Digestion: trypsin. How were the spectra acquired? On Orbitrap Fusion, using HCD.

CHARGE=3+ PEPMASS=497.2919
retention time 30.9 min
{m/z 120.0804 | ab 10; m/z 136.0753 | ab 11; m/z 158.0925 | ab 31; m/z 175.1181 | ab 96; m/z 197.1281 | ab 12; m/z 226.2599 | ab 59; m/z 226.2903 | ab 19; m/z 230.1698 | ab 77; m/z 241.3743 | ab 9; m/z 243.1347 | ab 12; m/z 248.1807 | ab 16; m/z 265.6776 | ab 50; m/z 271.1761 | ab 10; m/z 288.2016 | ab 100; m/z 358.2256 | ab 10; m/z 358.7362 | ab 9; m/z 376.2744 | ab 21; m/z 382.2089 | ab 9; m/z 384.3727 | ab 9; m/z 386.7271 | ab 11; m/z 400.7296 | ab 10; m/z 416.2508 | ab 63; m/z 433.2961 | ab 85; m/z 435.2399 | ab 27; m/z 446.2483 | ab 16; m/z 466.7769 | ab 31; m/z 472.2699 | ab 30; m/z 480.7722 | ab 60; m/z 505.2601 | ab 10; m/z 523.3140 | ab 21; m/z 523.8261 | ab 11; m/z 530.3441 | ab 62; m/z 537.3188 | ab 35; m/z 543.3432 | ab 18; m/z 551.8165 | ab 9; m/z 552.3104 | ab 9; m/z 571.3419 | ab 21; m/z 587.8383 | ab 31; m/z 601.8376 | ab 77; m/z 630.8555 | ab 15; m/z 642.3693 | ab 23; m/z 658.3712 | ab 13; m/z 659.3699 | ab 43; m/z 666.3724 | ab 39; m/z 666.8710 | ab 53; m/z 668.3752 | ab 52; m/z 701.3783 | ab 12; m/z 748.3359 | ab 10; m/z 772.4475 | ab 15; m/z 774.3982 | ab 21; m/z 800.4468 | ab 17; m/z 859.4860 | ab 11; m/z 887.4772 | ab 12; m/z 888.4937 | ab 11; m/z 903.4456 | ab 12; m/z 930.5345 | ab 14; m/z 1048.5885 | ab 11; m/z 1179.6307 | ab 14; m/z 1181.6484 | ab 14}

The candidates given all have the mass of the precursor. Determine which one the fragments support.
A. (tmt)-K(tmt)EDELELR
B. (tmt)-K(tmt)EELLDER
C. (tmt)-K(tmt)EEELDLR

Candidate A, (tmt)-K(tmt)EDELELR. b and y ion matches: 11 for A, 5 for B and 7 for C.

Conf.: 0.99
Fragment matches:
ion	m/z
y1 +R	175.12
y2 +L	288.20
y5 +ELE	659.37
y6 +D	774.40
y7 +E	903.45
b2^2 +(tmt)-K(tmt)E	358.74
b3^2 +D	416.25
b4^2 +E	480.77
b5^2 +L	537.32
b6^2 +E	601.84
b7^2 +L	658.37
y1-NH3	158.09
y2-NH3	271.18
tag ion	230.17